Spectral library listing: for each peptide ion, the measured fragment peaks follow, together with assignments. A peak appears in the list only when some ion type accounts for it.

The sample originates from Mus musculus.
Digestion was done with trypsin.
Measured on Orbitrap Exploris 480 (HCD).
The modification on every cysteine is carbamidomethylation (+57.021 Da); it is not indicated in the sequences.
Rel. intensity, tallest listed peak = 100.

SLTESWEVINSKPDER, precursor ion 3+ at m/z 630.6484
159.0916, 8 = immonium W
173.1287, 100 = a(2)
175.1196, 8 = y(1)
201.1234, 35 = b(2)
203.1029, 7 = TE-CO internal
215.1406, 4 = LT internal
231.0976, 11 = TE internal
274.1188, 6 = SW internal
284.1624, 6 = b(3)-H2O
304.1608, 25 = y(2)
318.1276, 4 = TES internal
403.1600, 7 = ESW internal
516.2413, 24 = y(4)
593.8088, 12 = y(10)++
624.6434, 7 = parent-H2O+++
624.9677, 4 = parent-NH3+++
644.3333, 4 = y(5)
686.3079, 5 = b(6)-H2O
686.8474, 6 = y(11)++
730.3641, 23 = y(12)++
794.8916, 11 = y(13)++
836.8911, 5 = y(14)-NH3++
845.4028, 58 = y(7)
958.4991, 20 = y(8)
1057.5724, 12 = y(9)
1186.6128, 8 = y(10)
Confidence: 0.99

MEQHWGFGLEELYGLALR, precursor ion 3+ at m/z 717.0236
110.0712, 5 = immonium H
120.0808, 13 = immonium F
136.0757, 28 = immonium Y
143.1183, 5 = GL-CO internal
157.1336, 6 = LA-CO internal
159.0919, 4 = immonium W
171.1125, 5 = GL internal
175.1191, 10 = y(1)
185.1284, 3 = LA internal
215.1399, 6 = LE-CO internal
233.0954, 3 = a(2)
241.0820, 4 = EE-H2O internal
242.1497, 4 = GLA internal
243.1335, 6 = LE internal
259.0925, 11 = EE internal
261.0908, 4 = b(2)
288.2031, 5 = y(2)
346.7094, 4 = y(6)++
359.2410, 14 = y(3)
372.1758, 4 = LEE internal
472.3265, 10 = y(4)
487.2008, 4 = b(8)++
526.2087, 6 = b(4)
529.3461, 80 = y(5)
543.7447, 6 = b(9)++
599.2640, 3 = b(10)-H2O++
608.2657, 11 = b(10)++
672.7889, 14 = b(11)++
684.2943, 3 = a(5)
692.4098, 100 = y(6)
712.2840, 8 = b(5)
805.4935, 28 = y(7)
934.5357, 26 = y(8)
973.3994, 24 = b(8)
1045.5609, 3 = y(9)-H2O
1058.4846, 5 = a(9)
1063.5818, 15 = y(9)
1086.4834, 17 = b(9)
1215.5227, 12 = b(10)
1344.5684, 19 = b(11)
1457.6498, 5 = b(12)
Confidence: 0.99

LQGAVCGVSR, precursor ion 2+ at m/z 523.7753
112.0865, 2 = immonium R-NH3
158.0922, 3 = y(1)-NH3
175.1191, 23 = y(1)
225.1235, 7 = b(2)-NH3
242.1500, 20 = b(2)
262.1505, 4 = y(2)
299.1712, 7 = b(3)
370.2085, 3 = b(4)
401.2137, 2 = y(4)-NH3
418.2411, 16 = y(4)
458.2279, 13 = y(9)-H2O++
515.2646, 5 = parent-NH3++
578.2714, 20 = y(5)
677.3401, 16 = y(6)
748.3807, 8 = y(7)
805.3987, 100 = y(8)
916.4241, 9 = y(9)-NH3
Confidence: 0.99

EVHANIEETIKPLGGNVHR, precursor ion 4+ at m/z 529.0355
110.0713, 35 = immonium H
175.1191, 37 = y(1)
201.1230, 54 = a(2)
229.1188, 69 = b(2)
312.1780, 33 = y(2)
425.2397, 31 = y(8)++
472.0045, 19 = y(17)++++
472.2596, 34 = y(17)++++ 13C
489.2838, 37 = y(9)++
524.5350, 19 = parent-H2O++++
533.2512, 21 = b(5)-H2O
551.2532, 35 = b(5)
629.0069, 20 = y(17)+++
639.3367, 20 = y(6)
660.8749, 31 = y(12)++
661.3790, 39 = y(12)++ 13C
664.3425, 31 = b(6)
725.3945, 24 = y(13)++
849.4720, 100 = y(8)
Confidence: 0.99